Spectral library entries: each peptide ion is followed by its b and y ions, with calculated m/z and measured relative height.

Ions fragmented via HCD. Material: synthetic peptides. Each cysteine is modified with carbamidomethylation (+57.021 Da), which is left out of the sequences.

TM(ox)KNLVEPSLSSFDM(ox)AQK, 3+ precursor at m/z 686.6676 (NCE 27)
147.11 <12> = y1
249.09 <9> = b2
275.17 <5> = y2
346.21 <6> = y3
352.19 <5> = b6 2+
377.19 <3> = b3
378.17 <5> = y6 2+
416.72 <13> = b7 2+
421.69 <3> = y7 2+
465.21 <3> = y8 2+
465.24 <5> = b8 2+
491.23 <5> = b4
493.24 <11> = y4
508.76 <15> = b9 2+
521.75 <3> = y9 2+
565.30 <9> = b10 2+
604.31 <13> = b5
608.27 <22> = y5
608.82 <6> = b11 2+
613.79 <100> = y11 2+
703.38 <32> = b6
755.34 <27> = y6
832.42 <52> = b7
842.37 <50> = y7
905.46 <7> = y16 2+
929.40 <92> = y8
1016.51 <8> = b9
1042.49 <18> = y9
1129.52 <15> = y10
1226.57 <24> = y11
1355.61 <3> = y12

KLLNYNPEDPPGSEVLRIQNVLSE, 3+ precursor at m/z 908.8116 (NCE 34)
148.06 <47> = y1
235.09 <100> = y2
242.19 <4> = b2
348.18 <11> = y3
355.27 <8> = b3
469.31 <4> = b4
544.27 <5> = b9 2+
632.38 <22> = b5
746.42 <32> = b6
819.45 <17> = y15 2+
958.53 <6> = y8
962.00 <7> = b17 2+
972.51 <9> = b8
1071.62 <6> = y9
1082.57 <4> = b19 2+
1087.54 <61> = b9
1139.59 <14> = b20 2+
1170.68 <4> = y10
1189.13 <7> = b21 2+
1245.67 <4> = b22 2+

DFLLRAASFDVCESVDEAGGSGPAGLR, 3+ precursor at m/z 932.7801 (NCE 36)
175.12 <34> = y1
263.10 <17> = b2
345.22 <7> = y3
376.19 <6> = b3
513.31 <18> = y5
570.34 <24> = y6
714.39 <22> = y8
771.41 <77> = y9
787.45 <22> = b7
842.45 <49> = y10
874.48 <18> = b8
971.49 <25> = y11
1021.55 <17> = b9
1086.52 <46> = y12
1136.57 <100> = b10
1235.64 <42> = b11
1272.62 <16> = y14

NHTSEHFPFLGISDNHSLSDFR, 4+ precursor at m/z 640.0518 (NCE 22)
175.12 <1> = y1
252.11 <15> = b2
322.19 <74> = y2
353.16 <2> = b3
353.65 <39> = b6 2+
427.18 <82> = b7 2+
431.21 <2> = y7 2+
475.71 <5> = b8 2+
487.58 <1> = y13 3+
488.24 <18> = y8 2+
524.25 <3> = y4
549.24 <13> = b9 2+
568.95 <85> = y15 3+
589.27 <5> = y10 2+
605.79 <20> = b10 2+
617.97 <18> = y16 3+
634.30 <17> = b11 2+
637.33 <8> = y5
645.81 <4> = y11 2+
674.32 <36> = y12 2+
678.65 <1> = b18 3+
690.84 <4> = b12 2+
706.29 <22> = b6
706.67 <7> = y18 3+
707.66 <2> = b19 3+
724.36 <11> = y6
730.86 <17> = y13 2+
734.35 <2> = b13 2+
735.68 <6> = y19 3+
746.01 <65> = b20 3+
769.37 <25> = y20 3+
791.87 <7> = b14 2+
804.39 <9> = y14 2+
848.89 <2> = b15 2+
852.92 <100> = y15 2+
926.45 <3> = y16 2+

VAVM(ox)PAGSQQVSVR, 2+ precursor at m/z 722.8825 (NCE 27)
171.11 <7> = b2
175.12 <2> = y1
270.18 <22> = b3
274.19 <1> = y2
361.22 <6> = y3
417.22 <27> = b4
460.29 <2> = y4
466.25 <1> = y9 2+
514.27 <1> = b5
514.78 <20> = y10 2+
585.31 <2> = b6
588.30 <28> = y11 2+
637.83 <7> = y12 2+
642.33 <1> = b7
673.35 <1> = y13 2+
716.40 <2> = y6
729.36 <1> = b8
803.44 <3> = y7
857.42 <1> = b9
860.46 <14> = y8
931.50 <5> = y9
985.48 <1> = b10
1028.55 <100> = y10
1084.55 <1> = b11
1175.58 <7> = y11
1270.65 <1> = b13
1274.65 <1> = y12

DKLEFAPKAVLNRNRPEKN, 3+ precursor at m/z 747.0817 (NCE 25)
133.06 <9> = y1
244.13 <46> = b2
357.21 <18> = b3
486.26 <17> = b4
704.36 <12> = b6
768.44 <43> = y13 2+
803.96 <42> = y14 2+
877.49 <68> = y15 2+
942.02 <100> = y16 2+
990.04 <17> = b17 2+
998.56 <92> = y17 2+